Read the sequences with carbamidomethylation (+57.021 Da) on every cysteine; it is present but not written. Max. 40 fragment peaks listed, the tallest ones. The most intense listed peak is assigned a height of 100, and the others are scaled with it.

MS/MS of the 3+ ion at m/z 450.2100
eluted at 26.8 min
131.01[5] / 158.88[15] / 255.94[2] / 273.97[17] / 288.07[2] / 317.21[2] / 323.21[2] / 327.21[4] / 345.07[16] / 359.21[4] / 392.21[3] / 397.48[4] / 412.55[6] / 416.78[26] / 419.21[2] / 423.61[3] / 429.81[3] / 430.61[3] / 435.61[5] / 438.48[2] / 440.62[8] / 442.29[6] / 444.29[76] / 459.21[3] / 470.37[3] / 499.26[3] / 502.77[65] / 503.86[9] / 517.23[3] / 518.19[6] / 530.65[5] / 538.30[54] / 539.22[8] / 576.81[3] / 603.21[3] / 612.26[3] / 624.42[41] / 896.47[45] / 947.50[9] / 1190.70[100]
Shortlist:
- TGDAGDLGETTRR | confident
Share of listed intensity explained: 77%; Bond coverage: 7 of 12; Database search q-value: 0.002; Neutral mass: 1347.608 Da
Peaks accounted for: y11 at 1190.70, precursor-H2O³⁺ at 444.29, y9²⁺ at 502.77, y10²⁺ at 538.30, y12²⁺ at 624.42, y7²⁺ or y12³⁺ at 416.78, b3 at 273.97, b4 at 345.07, b2 at 158.88, y8 at 947.50, a2 at 131.01, b4-H2O at 327.21, y10³⁺ at 359.21, b7-H2O at 612.26, b10²⁺ at 459.21, b6-H2O at 499.26, b6 at 517.23, b3-H2O at 255.94

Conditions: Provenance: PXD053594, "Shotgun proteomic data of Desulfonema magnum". Organism(s): Desulfonema magnum str. Montpellier. Experimental condition: material: cells; medium: phenylacetate; extract: whole-cell lysate, in-solution tryptic digest (shotgun). Digestion enzyme: trypsin. Acquisition instrument: Bruker Daltonics amaZon series. Fragments were measured at unit resolution, so match them within 0.5 m/z.